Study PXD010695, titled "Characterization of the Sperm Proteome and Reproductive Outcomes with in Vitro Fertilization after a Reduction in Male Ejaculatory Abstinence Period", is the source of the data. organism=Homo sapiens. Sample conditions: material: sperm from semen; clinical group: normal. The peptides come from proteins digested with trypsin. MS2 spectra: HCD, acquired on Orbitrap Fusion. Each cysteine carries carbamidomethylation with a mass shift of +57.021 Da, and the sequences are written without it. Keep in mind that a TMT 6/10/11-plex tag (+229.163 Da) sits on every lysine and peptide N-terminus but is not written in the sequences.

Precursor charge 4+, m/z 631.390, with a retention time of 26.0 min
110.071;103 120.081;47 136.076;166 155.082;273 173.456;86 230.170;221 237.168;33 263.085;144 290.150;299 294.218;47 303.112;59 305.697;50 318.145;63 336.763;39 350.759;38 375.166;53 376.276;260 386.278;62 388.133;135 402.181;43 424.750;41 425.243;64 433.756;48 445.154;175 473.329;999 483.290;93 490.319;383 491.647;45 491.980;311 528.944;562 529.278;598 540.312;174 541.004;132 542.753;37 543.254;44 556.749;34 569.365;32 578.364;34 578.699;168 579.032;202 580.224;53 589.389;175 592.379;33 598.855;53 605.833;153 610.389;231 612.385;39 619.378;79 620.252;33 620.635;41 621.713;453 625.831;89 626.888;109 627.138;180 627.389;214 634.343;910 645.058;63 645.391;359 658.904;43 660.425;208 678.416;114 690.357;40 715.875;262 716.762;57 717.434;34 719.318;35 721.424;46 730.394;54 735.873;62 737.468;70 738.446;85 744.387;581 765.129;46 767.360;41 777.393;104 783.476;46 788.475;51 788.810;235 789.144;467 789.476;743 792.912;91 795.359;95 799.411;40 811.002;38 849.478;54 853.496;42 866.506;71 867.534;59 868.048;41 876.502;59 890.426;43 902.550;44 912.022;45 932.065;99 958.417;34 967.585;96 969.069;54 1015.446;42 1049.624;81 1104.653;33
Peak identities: 376.276 y1, 490.319 y2, 589.389 y3, 660.425 y4, 902.550 y6, 1049.624 y7, 876.502 y11^2, 912.022 y12^2, 294.218 b1^2, 350.759 b2^2, 386.278 b3^2, 737.468 b7^2, 491.980 b7^3, 811.002 b8^2, 541.004 b8^3, 578.699 b9^3, 932.065 b10^2, 621.713 b10^3, 967.585 b11^2, 645.391 b11^3, 678.416 b12^3, 626.888 parent-H2O^4, 627.138 parent-NH3^4, 120.081 imm F, 230.170 cleaved tag, 579.032 b9^3 M+1, 627.389 parent-NH3^4 M+1
Best candidate: KIATEKDFLEAVNK (near certain)
Modified residues: only the fixed ones
Formula: C104[13C]16H200N22[15N]4O31
Theoretical neutral mass: 2521.5291 Da
Matched intensity: 30%
Bonds covered: 10 of 13
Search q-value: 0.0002
Source protein: 26S proteasome regulatory subunit 7 (PSMC2, P35998)
Organism: Homo sapiens
Residues whose order the peaks leave open: T4-D7